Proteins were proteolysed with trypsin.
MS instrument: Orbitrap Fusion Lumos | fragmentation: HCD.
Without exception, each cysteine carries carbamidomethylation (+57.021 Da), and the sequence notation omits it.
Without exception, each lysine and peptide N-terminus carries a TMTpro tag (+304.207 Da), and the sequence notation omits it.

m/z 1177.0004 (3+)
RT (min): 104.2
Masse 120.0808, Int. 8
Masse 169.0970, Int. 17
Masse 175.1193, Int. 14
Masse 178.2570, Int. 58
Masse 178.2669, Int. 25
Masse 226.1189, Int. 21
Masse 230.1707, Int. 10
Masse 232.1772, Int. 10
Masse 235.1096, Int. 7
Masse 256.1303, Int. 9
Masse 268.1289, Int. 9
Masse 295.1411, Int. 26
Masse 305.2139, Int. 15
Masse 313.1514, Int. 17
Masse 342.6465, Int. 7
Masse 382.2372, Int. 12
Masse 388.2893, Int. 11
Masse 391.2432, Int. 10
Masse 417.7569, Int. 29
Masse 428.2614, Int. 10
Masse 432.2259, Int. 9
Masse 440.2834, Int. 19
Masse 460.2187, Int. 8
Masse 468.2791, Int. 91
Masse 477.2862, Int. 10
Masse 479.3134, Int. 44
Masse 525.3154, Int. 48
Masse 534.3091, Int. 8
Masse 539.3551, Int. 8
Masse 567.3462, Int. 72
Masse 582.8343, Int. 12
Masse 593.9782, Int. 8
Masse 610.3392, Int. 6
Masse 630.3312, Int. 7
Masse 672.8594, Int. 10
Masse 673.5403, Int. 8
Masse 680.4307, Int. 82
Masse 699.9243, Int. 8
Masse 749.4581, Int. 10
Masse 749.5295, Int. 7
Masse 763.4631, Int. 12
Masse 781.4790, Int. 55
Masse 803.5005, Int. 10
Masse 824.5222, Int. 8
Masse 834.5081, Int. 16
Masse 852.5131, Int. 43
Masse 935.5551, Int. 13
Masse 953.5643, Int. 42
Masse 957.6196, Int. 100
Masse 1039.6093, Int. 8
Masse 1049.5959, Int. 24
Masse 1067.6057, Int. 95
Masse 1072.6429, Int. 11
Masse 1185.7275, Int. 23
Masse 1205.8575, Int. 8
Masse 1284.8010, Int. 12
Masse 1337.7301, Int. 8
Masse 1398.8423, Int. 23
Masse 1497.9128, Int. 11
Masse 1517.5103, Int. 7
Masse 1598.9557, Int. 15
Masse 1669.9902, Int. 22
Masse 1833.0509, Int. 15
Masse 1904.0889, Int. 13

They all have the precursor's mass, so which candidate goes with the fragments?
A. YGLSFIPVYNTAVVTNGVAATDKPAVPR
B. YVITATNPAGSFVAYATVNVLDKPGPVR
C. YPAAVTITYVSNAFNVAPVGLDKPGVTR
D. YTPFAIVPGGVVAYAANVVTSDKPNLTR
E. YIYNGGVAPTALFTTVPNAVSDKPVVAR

Answer: B, YVITATNPAGSFVAYATVNVLDKPGPVR. Ion types: b and y; matched: 2 for A, 23 for B, 2 for C, 2 for D and 2 for E.

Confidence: 0.99
Fragment assignments: 175.1193 = y1, 428.2614 = y4, 525.3154 = y5, 957.6196 = y6, 479.3134 = y6++, 1072.6429 = y7, 1185.7275 = y8, 1284.8010 = y9, 1398.8423 = y10, 699.9243 = y10++, 1497.9128 = y11, 749.4581 = y11++, 1598.9557 = y12, 1669.9902 = y13, 1833.0509 = y14, 1904.0889 = y15, 468.2791 = b1, 567.3462 = b2, 680.4307 = b3, 781.4790 = b4, 852.5131 = b5, 953.5643 = b6, 1067.6057 = b7, 763.4631 = b4-H2O, 834.5081 = b5-H2O, 935.5551 = b6-H2O, 1049.5959 = b7-H2O, 440.2834 = a1, 539.3551 = a2, 824.5222 = a5, 1039.6093 = a7, 169.0970 = internal PA, 226.1189 = internal PAG, 235.1096 = internal SF, 295.1411 = internal TNP-H2O, 313.1514 = internal TNP, 460.2187 = internal PAGSF, 120.0808 = immonium F, 305.2139 = whole tag